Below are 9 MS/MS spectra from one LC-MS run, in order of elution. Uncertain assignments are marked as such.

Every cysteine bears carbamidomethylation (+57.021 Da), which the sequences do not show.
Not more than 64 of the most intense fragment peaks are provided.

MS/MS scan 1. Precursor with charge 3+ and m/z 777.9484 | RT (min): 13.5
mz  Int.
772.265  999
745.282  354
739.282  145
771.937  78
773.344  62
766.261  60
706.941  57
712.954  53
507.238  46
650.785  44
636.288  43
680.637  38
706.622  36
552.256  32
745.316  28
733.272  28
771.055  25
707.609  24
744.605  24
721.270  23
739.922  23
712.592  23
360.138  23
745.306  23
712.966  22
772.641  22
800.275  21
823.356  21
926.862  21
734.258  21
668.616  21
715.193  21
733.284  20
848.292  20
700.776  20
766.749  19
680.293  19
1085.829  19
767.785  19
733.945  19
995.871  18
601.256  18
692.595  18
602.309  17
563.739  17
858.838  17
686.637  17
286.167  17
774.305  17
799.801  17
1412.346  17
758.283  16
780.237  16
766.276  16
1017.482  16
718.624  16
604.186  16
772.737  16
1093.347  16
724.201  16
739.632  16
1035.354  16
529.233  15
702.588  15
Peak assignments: 507.238 (y5), 636.288 (y6 +E), 773.344 (y7 +H), 780.237 (b12²⁺), 1093.347 (b18²⁺), 650.785 (y12-H3PO4²⁺), 721.270 (b6-H3PO4), 715.193 (b11-NH3²⁺), 745.282 (precursor-H3PO4³⁺), 771.937 (precursor-H2O³⁺), 772.265 (precursor-NH3³⁺)
Candidate: QRGS[Phospho]ET[Phospho]DTDS[Phospho]EIHESASDK
Match confidence: less likely, 20%
Alternatives: QRGS[Phospho]ET[Phospho]DT[Phospho]DSEIHESASDK [less likely, 5%]
These differ only in where the modification sits.

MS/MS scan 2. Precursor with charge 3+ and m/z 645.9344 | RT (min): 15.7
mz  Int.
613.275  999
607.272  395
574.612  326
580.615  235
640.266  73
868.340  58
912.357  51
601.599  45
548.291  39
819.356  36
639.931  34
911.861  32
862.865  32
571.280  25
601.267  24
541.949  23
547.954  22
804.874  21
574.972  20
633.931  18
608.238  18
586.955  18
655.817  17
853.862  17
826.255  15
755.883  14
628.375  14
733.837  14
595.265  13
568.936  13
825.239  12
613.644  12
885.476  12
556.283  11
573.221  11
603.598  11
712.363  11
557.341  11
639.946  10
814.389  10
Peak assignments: 825.239 (y6), 868.340 (y14²⁺), 911.861 (y15²⁺ +S), 608.238 (y15³⁺), 557.341 (b5), 628.375 (b6 +A), 556.283 (b10²⁺), 819.356 (y14-H3PO4²⁺), 862.865 (y15-H3PO4²⁺), 885.476 (b9-H3PO4), 613.275 (precursor-H3PO4³⁺), 639.931 (precursor-H2O³⁺), 640.266 (precursor-NH3³⁺), 912.357 (y15²⁺ 13C)
Candidate: LSSLRAS[Phospho]TSKSES[Phospho]S[Phospho]QK
Match confidence: less likely, 15%
Alternatives: LSSLRAS[Phospho]TSKS[Phospho]ES[Phospho]SQK [less likely, 10%]; LSSLRAS[Phospho]TSKS[Phospho]ESS[Phospho]QK [less likely, 10%]; LSSLRASTS[Phospho]KSES[Phospho]S[Phospho]QK [less likely, 10%]
These differ only in where the modification sits.

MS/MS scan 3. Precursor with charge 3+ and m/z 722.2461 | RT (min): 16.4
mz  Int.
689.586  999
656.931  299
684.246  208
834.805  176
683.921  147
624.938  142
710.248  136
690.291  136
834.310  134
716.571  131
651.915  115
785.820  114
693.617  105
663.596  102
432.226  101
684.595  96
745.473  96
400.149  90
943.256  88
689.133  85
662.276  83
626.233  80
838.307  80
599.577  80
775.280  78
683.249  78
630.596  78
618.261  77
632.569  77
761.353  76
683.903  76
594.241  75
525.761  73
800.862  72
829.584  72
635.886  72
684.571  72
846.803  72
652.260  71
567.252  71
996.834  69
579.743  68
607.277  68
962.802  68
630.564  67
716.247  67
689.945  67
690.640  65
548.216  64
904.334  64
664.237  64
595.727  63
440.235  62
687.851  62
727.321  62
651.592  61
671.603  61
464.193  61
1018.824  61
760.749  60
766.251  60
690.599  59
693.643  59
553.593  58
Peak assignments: 432.226 (y4), 834.310 (y14²⁺), 635.886 (y16³⁺ +GT[Phospho]), 996.834 (y17²⁺ +S), 683.903 (y18³⁺ +G), 838.307 (b8), 904.334 (y16-H3PO4²⁺), 400.149 (b5-H3PO4), 689.586 (precursor-H3PO4³⁺), 716.247 (precursor-H2O³⁺), 716.571 (precursor-NH3³⁺), 834.805 (y14²⁺ 13C)
Candidate: DGSGT[Phospho]PSRHS[Phospho]LS[Phospho]GSS[Phospho]PGMK
Match confidence: less likely, 10%
Alternatives: DGSGT[Phospho]PSRHSLS[Phospho]GS[Phospho]S[Phospho]PGMK [less likely, 10%]; DGSGT[Phospho]PSRHS[Phospho]LSGS[Phospho]S[Phospho]PGMK [less likely, 5%]
These differ only in where the modification sits.

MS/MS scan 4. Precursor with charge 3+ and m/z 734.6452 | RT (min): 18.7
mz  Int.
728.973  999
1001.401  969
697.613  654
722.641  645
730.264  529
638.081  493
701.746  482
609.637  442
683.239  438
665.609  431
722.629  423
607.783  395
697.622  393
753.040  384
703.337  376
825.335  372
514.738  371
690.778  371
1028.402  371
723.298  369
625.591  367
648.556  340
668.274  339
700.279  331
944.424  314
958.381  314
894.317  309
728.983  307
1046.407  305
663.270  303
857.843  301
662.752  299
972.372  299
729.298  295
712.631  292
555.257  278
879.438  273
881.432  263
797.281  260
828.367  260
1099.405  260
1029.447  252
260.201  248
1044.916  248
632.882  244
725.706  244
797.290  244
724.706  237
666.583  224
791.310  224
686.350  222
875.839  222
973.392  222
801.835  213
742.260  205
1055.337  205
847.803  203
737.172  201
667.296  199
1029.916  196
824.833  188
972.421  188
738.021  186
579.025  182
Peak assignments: 260.201 (y2 +LK), 879.438 (y8), 824.833 (y14²⁺), 1001.401 (y17²⁺ +SEH), 1044.916 (y18²⁺ +S), 797.290 (b6), 1099.405 (b9 +SSQ), 690.778 (b12²⁺ +SHG), 791.310 (b14²⁺ +NS), 1028.402 (b18²⁺), 607.783 (y11-NH3²⁺), 847.803 (b15-H2O²⁺), 728.973 (precursor-NH3³⁺), 825.335 (y14²⁺ 13C)
Candidate: LSSEHY[Phospho]SSQSHGNSMTELK
Match confidence: almost certain, 99%
Alternatives: none in contention

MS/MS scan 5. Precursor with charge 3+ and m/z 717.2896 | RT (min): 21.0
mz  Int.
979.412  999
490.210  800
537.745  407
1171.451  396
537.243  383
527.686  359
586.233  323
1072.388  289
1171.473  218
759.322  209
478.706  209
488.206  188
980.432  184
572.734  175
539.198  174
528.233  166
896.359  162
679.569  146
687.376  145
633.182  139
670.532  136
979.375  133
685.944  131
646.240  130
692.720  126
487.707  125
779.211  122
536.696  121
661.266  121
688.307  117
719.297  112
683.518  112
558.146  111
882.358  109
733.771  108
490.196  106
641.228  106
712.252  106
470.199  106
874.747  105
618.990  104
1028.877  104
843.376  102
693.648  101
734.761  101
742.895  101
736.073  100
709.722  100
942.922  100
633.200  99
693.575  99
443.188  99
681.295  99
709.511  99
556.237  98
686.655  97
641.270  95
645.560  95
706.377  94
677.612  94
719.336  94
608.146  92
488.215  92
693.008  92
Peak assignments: -
Candidate: none found

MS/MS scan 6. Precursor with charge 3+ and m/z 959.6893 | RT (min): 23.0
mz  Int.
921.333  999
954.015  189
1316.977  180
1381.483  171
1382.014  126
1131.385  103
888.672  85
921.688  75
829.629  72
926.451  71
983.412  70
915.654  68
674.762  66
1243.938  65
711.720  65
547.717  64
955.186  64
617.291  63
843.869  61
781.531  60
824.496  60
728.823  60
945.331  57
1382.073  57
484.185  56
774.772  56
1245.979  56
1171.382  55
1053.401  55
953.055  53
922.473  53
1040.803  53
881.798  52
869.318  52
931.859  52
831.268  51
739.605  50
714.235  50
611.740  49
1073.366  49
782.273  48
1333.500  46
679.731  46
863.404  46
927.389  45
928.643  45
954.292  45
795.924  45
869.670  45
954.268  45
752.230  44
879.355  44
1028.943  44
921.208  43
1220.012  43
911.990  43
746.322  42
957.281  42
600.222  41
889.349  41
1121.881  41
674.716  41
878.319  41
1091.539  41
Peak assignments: 617.291 (y5), 983.412 (y8 +NHD), 674.716 (b11²⁺), 782.273 (b13²⁺ +NT), 1073.366 (b18²⁺), 1316.977 (b22²⁺), 1381.483 (b23²⁺ +E), 831.268 (b14-NH3²⁺), 1121.881 (b19-H2O²⁺), 954.015 (precursor-NH3³⁺)
Candidate: DTHEDHDTS[Phospho]TENTDESNHDPQFEP
Match confidence: less likely, 25%
Alternatives: DT[Phospho]HEDHDTSTENTDESNHDPQFEP [less likely, 15%]; DTHEDHDT[Phospho]STENTDESNHDPQFEP [less likely, 10%]; DTHEDHDTST[Phospho]ENTDESNHDPQFEP [less likely, 10%]
These differ only in where the modification sits.

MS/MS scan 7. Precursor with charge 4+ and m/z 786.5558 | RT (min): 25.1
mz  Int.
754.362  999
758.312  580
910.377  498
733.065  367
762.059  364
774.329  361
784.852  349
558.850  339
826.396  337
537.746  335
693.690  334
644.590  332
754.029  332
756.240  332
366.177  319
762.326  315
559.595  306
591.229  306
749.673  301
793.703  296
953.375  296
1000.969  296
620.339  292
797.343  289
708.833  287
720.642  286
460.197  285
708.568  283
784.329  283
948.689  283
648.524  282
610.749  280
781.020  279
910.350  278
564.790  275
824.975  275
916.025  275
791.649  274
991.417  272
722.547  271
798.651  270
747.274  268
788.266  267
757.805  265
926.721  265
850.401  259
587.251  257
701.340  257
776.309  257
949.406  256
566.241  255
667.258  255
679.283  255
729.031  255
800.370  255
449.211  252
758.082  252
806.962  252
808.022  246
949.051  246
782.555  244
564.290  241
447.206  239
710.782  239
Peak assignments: -
Candidate: no confident match

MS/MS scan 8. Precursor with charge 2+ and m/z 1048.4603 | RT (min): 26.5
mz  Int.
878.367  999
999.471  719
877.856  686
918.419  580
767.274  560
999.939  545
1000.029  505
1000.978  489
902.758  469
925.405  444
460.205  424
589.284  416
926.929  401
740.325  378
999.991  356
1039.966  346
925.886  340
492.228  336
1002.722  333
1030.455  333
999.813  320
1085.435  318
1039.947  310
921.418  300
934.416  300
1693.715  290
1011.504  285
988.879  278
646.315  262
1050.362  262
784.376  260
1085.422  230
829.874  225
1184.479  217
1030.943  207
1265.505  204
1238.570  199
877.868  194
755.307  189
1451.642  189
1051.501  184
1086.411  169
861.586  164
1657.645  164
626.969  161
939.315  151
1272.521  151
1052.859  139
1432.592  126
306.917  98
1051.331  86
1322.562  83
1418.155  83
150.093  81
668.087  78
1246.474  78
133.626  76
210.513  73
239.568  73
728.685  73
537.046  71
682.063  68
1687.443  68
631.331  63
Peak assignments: 492.228 (y4), 589.284 (y5 +P), 646.315 (y6 +G), 918.419 (y9 +GSQ), 1085.422 (y10 +S[Phospho]), 1184.479 (y11 +V), 1657.645 (y15), 877.856 (y16²⁺ +P), 934.416 (y17²⁺ +L), 784.376 (b7), 1011.504 (b9 +QV), 1322.562 (b12 +S[Phospho]GS), 925.405 (y17-H2O²⁺), 925.886 (y17-NH3²⁺), 1432.592 (b13-H2O), 999.471 (precursor-H3PO4²⁺), 1039.947 (precursor-NH3²⁺)
Candidate: VELPSEEQVS[Phospho]GSQGPSEEK
Match confidence: highly likely, 95%
Alternatives: none in contention

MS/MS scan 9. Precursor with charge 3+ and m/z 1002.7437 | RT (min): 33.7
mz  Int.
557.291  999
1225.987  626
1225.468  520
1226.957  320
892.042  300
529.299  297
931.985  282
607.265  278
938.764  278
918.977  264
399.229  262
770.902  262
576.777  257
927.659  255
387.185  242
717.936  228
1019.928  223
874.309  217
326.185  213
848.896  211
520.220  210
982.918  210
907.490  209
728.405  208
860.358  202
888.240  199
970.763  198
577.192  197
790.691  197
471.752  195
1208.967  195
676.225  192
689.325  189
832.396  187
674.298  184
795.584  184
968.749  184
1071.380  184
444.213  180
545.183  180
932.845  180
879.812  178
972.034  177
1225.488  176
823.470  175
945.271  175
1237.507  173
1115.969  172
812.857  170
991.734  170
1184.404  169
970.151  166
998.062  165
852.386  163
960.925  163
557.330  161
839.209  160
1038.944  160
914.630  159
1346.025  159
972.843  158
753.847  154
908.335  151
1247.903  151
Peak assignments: 607.265 (y10²⁺), 1071.380 (y17²⁺), 1225.468 (y20²⁺ +PPN), 387.185 (b4), 444.213 (b5 +G), 557.291 (b6 +I), 529.299 (a6)
Candidate: TGDLGIPPNPEDRS[Phospho]PS[Phospho]PEPIY[Phospho]NSEGK
Match confidence: less likely, 15%
Alternatives: TGDLGIPPNPEDRS[Phospho]PS[Phospho]PEPIYNS[Phospho]EGK [less likely, 10%]; TGDLGIPPNPEDRSPS[Phospho]PEPIY[Phospho]NS[Phospho]EGK [less likely, 5%]
These differ only in where the modification sits.

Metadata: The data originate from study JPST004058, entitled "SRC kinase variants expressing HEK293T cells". This one is from Homo sapiens. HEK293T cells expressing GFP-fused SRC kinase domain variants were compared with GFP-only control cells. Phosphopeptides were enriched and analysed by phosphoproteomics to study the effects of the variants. Recorded for this sample: strain: HEK293T; material: cell lysate; extract: TiO2 phosphopeptide enrichment. The enzyme used for digestion was trypsin.